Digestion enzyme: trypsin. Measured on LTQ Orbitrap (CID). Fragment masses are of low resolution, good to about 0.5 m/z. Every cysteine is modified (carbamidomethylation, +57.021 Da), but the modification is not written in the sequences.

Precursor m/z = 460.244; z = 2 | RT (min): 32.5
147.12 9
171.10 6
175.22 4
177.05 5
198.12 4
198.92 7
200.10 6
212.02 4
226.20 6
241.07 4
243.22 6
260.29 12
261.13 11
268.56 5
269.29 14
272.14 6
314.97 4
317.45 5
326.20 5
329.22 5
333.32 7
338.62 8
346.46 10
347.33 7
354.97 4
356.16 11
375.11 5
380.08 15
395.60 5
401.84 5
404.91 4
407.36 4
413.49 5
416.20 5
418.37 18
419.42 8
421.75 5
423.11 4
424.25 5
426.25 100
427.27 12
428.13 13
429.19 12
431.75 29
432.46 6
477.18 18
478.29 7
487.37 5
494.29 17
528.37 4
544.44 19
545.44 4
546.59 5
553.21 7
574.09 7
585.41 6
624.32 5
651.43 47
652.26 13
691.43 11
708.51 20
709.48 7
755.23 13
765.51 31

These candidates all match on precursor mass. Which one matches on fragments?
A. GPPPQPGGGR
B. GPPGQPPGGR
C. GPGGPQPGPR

Answer: C

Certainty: secure, 99%
Identified fragments: y1 175.22; y3 329.22; y4 426.25; y6 651.43; y7 708.51; y8 765.51; y9++ 431.75; b4 269.29; b6 494.29; y7-NH3 691.43; y4 M+1 427.27; y6 M+1 652.26; y7 M+1 709.48